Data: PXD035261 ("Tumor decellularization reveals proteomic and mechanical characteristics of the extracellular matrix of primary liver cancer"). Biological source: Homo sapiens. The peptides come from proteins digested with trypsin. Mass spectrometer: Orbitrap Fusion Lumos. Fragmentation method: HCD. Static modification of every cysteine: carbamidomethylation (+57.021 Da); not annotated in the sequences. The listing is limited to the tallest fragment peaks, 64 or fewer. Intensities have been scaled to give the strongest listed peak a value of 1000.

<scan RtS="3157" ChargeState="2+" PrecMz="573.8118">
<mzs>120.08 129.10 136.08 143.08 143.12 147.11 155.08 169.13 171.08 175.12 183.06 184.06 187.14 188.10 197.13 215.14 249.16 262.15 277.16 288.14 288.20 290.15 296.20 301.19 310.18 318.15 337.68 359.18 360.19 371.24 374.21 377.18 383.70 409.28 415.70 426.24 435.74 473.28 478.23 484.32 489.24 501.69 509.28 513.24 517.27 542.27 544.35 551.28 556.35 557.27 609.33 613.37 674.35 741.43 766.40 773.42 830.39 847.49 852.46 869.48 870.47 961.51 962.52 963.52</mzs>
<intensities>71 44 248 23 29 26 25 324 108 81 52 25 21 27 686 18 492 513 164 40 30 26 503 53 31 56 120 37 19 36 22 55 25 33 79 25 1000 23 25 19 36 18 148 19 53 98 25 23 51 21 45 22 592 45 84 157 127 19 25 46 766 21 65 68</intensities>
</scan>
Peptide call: LYPVVPTN[+0.9840]SR 99%
Cleavages seen: 9 of 9; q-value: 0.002; Protein match: Sterol 26-hydroxylase, mitochondrial (CYP27A1, Q02318); Protein positions: 396-405; Neutral mass: 1145.609 Da
Fragment assignments: y(1) 175.12, y(2) 262.15, y(3) 377.18, y(4) 478.23, y(5)++ 288.14, y(6) 674.35, y(6)++ 337.68, y(7) 773.42, y(8) 870.47, y(8)++ 435.74, y(9)++ 517.27, b(2) 277.16, b(3) 374.21, b(4) 473.28, y(5)-H2O 557.27, y(8)-H2O 852.46, a(2) 249.16, internal PV-CO 169.13, internal PV 197.13, internal PVV 296.20, internal YPV 360.19, internal PVVPTN[+0.9840] 609.33, imm(Y) 136.08